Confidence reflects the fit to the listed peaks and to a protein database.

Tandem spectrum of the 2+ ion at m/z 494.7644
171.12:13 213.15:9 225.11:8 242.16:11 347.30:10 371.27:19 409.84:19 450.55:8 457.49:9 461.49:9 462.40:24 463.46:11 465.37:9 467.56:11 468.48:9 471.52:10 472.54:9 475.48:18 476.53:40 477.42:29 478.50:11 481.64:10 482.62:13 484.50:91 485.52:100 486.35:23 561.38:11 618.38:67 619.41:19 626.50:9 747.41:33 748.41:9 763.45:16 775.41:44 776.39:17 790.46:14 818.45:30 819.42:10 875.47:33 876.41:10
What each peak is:
* 347.30 = y3
* 462.40 = y4
* 561.38 = y5
* 618.38 = y6
* 747.41 = y7
* 818.45 = y8
* 409.84 = y8^2
* 875.47 = y9
* 171.12 = b2
* 242.16 = b3
* 371.27 = b4
* 485.52 = p-H2O^2
* 619.41 = y6 M+1
* 748.41 = y7 M+1
* 819.42 = y8 M+1
* 876.41 = y9 M+1
Rank 1: LGAEGVDSLK (almost certain, 99%)
Formula: C42H73N11O16
Monoisotopic mass: 987.5237 Da
Intensity explained: 49%
Cleavages seen: 7 of 9
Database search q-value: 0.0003
Neutral mass: 987.514 Da
Order taken from the database: S8-K10

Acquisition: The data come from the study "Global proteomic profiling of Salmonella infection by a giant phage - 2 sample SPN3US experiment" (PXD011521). The study profiles the proteome of Salmonella enterica serovar Typhimurium cells infected with the giant phage SPN3US. It compares them with an uninfected culture at 20 minutes post infection. Each sample's gel lane was cut into six slices that were analysed separately. The protein sample was treated with trypsin for digestion. Instrument used: LTQ Orbitrap Velos. MS2 resolution: low (0.5 m/z tolerance).